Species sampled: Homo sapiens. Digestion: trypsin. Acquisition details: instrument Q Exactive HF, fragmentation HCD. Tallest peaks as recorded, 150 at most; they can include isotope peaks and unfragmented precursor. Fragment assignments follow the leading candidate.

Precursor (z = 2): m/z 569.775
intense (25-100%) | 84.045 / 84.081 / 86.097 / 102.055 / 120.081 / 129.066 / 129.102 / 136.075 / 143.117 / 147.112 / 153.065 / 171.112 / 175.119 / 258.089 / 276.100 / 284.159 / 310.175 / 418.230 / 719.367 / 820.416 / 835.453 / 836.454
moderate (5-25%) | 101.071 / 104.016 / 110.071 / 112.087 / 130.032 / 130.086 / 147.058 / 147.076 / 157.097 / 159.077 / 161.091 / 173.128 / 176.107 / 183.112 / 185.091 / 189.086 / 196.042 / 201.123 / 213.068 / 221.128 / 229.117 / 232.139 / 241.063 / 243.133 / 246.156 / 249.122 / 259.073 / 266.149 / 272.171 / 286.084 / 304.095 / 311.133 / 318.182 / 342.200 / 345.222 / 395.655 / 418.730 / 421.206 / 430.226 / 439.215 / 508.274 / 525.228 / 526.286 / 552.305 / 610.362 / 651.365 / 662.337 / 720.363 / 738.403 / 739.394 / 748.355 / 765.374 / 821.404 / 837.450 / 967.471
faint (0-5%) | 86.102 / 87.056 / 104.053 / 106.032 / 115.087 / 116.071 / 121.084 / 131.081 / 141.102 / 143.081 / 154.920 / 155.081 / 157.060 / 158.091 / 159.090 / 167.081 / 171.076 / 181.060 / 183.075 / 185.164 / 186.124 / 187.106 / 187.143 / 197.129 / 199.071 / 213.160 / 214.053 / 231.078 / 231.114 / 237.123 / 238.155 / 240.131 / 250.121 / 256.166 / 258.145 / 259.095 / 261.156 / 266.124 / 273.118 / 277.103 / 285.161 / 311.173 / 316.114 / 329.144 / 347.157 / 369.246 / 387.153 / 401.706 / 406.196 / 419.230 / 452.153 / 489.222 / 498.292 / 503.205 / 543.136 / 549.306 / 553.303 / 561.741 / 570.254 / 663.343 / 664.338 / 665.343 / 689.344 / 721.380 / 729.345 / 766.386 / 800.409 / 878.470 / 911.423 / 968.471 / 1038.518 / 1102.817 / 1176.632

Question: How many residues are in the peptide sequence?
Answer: Residues: 9.

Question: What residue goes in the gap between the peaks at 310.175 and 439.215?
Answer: Peak-to-peak difference 129.040; matches glutamate (E), residue mass 129.043.

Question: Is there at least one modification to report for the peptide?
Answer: Reportable modification: yes; propionamide on C2.

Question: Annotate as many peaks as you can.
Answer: 147.112 y1 +K | 310.175 y2 +Y | 439.215 y3 +E | 552.305 y4 +L | 651.365 y5 +V | 738.403 y6 +S | 835.453 y7 +P | 418.230 y7^2 | 304.095 b2 +EC[Propionamide] | 129.102 y1-H2O | 130.086 y1-NH3 | 421.206 y3-H2O | 721.380 y6-NH3 | 286.084 b2-H2O | 102.055 a1 | 276.100 a2 | 266.149 int(PSV-H2O) | 284.159 int(PSV) | 342.200 int(VLE) | 406.196 int(LEY) | 526.286 int(PSVLE) | 689.344 int(PSVLEY) | 84.045 immonium E-H2O | 84.081 immonium K-NH3 | 86.097 immonium L/I | 136.075 immonium Y | 277.103 a2 13C | 285.161 int(PSV) 13C | 418.730 y7^2 13C | 553.303 y4 13C | 836.454 y7 13C | 837.450 y7 13C2

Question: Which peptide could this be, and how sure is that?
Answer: {"EC[Propionamide]PSVLEYK": "confident"}
Apparently also in the isolation window: VAFTGSTEIGR/2 at m/z 569.30, with 171.112 b2 | 175.119 y1 | 232.139 y2 | 318.182 b3 | 345.222 y3 | 419.230 b4 | 719.367 y7 | 820.416 y8 | 1038.518 y10